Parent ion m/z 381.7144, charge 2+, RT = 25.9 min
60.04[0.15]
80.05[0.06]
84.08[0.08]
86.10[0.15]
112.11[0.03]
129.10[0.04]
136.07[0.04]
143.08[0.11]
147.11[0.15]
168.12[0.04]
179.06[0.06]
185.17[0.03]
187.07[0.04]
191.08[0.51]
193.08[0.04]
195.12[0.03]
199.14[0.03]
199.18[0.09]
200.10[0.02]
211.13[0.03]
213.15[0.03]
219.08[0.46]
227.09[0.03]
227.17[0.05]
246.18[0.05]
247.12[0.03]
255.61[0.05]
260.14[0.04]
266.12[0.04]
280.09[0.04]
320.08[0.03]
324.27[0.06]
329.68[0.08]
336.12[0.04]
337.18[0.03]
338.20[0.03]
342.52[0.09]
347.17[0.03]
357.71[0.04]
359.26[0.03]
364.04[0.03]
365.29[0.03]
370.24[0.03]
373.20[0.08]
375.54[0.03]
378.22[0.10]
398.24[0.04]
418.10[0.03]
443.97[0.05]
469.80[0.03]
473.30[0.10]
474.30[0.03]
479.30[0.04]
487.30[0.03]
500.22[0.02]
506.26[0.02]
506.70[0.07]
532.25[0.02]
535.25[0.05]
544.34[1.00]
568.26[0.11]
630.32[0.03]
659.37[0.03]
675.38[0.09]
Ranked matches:
- SMANIVK (99%)
Modifications: none; Chemical formula: C32H59N9O10S; Precursor error: +4.8 ppm; Intensity explained: 59%; Cleavages seen: 6 of 6; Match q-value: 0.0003; Protein match: Charged multivesicular body protein 1 (L484_008124, W9R194); Location: 94-100; Measured neutral mass: 761.414 Da; Order not shown by the fragments: none
Peak assignments: 544.34 y5+; 191.08 a2+; 219.08 b2+; 147.11 y1+; 86.10 imm L/I; 60.04 a1+; 473.30 y4+; 675.38 y6+; 373.20 parent-NH3++; 84.08 imm K-NH3; 329.68 y6-NH3++; 246.18 y2+; 398.24 int. ANIV; 338.20 y6++; 359.26 y3+; 500.22 b5-NH3+

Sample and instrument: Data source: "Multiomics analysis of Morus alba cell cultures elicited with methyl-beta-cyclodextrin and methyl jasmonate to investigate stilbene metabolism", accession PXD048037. Sample source (organism): Morus alba. The protein sample was treated with trypsin for digestion. The peptide ions were fragmented by CID; the mass spectrometer was 6550 iFunnel Q-TOF LC/MS.